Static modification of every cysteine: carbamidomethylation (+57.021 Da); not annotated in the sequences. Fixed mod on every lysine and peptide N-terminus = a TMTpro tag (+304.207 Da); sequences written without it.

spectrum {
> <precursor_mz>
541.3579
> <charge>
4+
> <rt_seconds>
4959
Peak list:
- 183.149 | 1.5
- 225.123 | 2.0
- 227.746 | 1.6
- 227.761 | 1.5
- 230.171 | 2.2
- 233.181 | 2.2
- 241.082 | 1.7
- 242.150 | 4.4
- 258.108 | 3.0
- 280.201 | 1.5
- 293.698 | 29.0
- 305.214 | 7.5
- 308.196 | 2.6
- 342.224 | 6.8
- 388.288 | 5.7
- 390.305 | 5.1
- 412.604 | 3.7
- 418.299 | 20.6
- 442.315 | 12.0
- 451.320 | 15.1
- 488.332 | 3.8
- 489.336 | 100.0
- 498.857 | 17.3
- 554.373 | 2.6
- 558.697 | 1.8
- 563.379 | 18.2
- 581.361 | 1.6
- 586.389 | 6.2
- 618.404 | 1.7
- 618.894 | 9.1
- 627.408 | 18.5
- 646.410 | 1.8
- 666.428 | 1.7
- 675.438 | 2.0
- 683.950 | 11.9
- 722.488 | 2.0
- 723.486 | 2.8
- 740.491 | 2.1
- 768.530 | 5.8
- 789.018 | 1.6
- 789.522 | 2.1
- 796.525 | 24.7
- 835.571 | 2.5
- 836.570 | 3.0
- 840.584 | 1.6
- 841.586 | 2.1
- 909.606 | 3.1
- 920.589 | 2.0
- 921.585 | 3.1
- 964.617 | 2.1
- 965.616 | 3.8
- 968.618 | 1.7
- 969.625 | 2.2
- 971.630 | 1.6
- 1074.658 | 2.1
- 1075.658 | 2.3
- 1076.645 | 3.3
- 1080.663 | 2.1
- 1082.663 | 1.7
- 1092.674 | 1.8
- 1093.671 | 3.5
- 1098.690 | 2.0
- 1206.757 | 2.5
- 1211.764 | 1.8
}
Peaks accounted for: b2+ = 489.336, b5+ = 796.525, b1+ = 418.299, y5++ = 627.408, y4++ = 563.379, y3++ = 498.857, y1+ = 451.320, y2++ = 442.315, y6++ = 683.950, y5-NH3++ = 618.894, whole tag = 305.214, b3+ = 586.389, a5+ = 768.530, a1+ = 390.305, LQ internal = 242.150, b6+ = 909.606, QE internal = 258.108, y4-H2O++ = 554.373, PPL internal = 308.196, y7++ = 740.491, y8++ 13C = 789.522, y6-NH3++ = 675.438, y9+++ = 558.697, y5-H2O++ = 618.404, y8++ = 789.018
Interpretation: IAPPLLQELKK (0.99)
Mods: only the fixed ones
Elemental formula: C83[13C]21H179N17[15N]6O24
Theoretical neutral mass: 2161.4020 Da
Bonds covered: 10 of 10
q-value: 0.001
From protein: Fatty acid synthase (FASN, P49327)
Location: 690-700

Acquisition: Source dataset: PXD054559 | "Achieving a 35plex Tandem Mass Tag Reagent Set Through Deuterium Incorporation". Sample organism: Homo sapiens. Sample conditions: material: cells. Proteolytic enzyme: trypsin. Fragment ions were generated by HCD.